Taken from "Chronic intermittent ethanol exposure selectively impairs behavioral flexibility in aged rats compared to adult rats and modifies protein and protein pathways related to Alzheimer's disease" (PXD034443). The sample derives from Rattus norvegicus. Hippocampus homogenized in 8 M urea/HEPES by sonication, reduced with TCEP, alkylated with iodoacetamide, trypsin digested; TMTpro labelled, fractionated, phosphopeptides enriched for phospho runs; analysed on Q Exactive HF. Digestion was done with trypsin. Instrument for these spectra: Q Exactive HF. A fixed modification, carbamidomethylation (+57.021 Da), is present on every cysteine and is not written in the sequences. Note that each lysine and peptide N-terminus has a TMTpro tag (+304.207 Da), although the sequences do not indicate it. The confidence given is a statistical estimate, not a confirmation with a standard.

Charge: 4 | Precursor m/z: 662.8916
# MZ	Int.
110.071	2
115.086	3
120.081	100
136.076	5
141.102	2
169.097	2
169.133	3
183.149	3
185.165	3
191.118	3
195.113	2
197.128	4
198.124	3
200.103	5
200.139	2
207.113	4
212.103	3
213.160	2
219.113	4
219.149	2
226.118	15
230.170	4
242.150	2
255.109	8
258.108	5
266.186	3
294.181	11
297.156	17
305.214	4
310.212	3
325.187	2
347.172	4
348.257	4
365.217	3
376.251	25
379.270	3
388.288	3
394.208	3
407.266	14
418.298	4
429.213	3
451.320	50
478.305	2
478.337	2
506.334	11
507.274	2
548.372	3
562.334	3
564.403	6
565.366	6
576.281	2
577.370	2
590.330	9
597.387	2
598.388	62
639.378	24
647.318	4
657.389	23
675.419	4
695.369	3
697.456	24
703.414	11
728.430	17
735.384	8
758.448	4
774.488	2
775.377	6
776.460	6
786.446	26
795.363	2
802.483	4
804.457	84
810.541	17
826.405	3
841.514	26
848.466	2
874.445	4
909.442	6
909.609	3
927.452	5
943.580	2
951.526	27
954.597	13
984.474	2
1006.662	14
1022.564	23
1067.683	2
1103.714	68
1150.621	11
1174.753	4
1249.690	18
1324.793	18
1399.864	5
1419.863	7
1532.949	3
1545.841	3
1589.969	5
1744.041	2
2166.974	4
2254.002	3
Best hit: APPSFFAQVPQAPPVLVFK
Confidence: high, 99%
Lower-ranked matches: none found
Modified residues: only the fixed ones
Chemical formula: C117[13C]14H200N24[15N]4O29
Calculated mass: 2647.5387 Da
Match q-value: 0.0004
From protein: Aspartate aminotransferase, cytoplasmic (Got1, P13221)
Species: Rattus norvegicus
Precursor neutral mass: 2647.537 Da
Stretches of unproven order: P2-S4, P10-Q11
Fragment matches: Imm-F 120.081; b5 804.457; y7 1103.714; y2 598.388; y1 451.320; b6 951.526; b5-H2O 786.446; b1 376.251; b4-H2O 639.378; y3 697.456; b4 657.389; b7 1022.564; b9 1249.690; int(PQA) 297.156; y4 810.541; int(PQ) 226.118; int(PPVL) 407.266; y6 1006.662; b8 1150.621; int(PPVLV) 506.334; int(PPV) 294.181; int(PQAPPV) 590.330; a5 776.460; y10 1399.864; int(AQ) 200.103; whole tag 305.214; a1 348.257; y8 1174.753; int(VP) 197.128; int(FA) 219.113; int(FAQ) 347.172; int(PPSFFA) 647.318; int(VP-CO) 169.133; b12 1545.841; int(VL-CO) 185.165; int(PQAP) 394.208; y5 909.609; int(APPV) 365.217; int(PPSF) 429.213; int(PQ-CO) 198.124; int(PVL) 310.212; int(FA-CO) 191.118; int(PPSFF) 576.281; int(QVP) 325.187; int(AP-CO) 141.102; int(VL) 213.160; int(AP) 169.097; int(PP) 195.113